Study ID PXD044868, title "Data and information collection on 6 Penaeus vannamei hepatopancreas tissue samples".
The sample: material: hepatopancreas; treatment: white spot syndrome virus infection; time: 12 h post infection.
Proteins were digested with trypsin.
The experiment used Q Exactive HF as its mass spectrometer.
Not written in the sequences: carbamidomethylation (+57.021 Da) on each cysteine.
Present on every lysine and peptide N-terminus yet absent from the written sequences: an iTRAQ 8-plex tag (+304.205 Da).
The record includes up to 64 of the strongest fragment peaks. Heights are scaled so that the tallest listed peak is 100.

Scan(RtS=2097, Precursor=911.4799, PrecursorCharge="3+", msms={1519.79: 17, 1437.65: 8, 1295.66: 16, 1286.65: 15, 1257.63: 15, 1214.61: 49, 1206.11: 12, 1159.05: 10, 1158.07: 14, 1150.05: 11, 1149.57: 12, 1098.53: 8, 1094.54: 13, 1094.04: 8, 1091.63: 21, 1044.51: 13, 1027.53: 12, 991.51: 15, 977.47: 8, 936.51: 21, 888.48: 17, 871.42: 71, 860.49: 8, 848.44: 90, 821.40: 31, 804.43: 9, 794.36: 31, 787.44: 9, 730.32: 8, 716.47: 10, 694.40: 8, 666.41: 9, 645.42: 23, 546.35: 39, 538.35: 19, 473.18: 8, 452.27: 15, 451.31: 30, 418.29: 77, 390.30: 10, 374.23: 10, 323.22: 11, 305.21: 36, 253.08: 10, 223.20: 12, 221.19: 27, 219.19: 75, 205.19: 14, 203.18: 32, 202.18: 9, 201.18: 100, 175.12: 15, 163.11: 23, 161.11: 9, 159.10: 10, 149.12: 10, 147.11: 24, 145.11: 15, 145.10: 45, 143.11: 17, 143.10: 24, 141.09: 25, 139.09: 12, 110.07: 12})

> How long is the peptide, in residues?
Number of residues: 18.

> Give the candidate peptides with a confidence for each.
  LQVACDESYRDPTNLQSK (prob. 0.99)

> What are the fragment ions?
390.30 a1; 418.29 b1; 451.31 y1; 538.35 y2; 546.35 b2; 645.42 b3; 666.41 y3; 716.47 b4; 821.40 b11^2+; 977.47 b14^2+; 991.51 b6; 1044.51 y15^2+; 1091.63 y7; 1094.04 y16^2+; 1094.54 y16^2+ 13C; 1149.57 y17-NH3^2+; 1158.07 y17^2+

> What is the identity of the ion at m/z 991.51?
The peak at m/z 991.51 comes from b6, that is, the first 6 residues (LQVACD), charge 1+.

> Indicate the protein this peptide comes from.
Putative spectrin beta chain, non-erythrocytic 2 isoform X1 (C7M84_022168, A0A423U7J3), residues 2647 to 2664 (not unique: other genes encoding it, 1).

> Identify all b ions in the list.
b1, b2, b3, b4, b6, b11 and b14.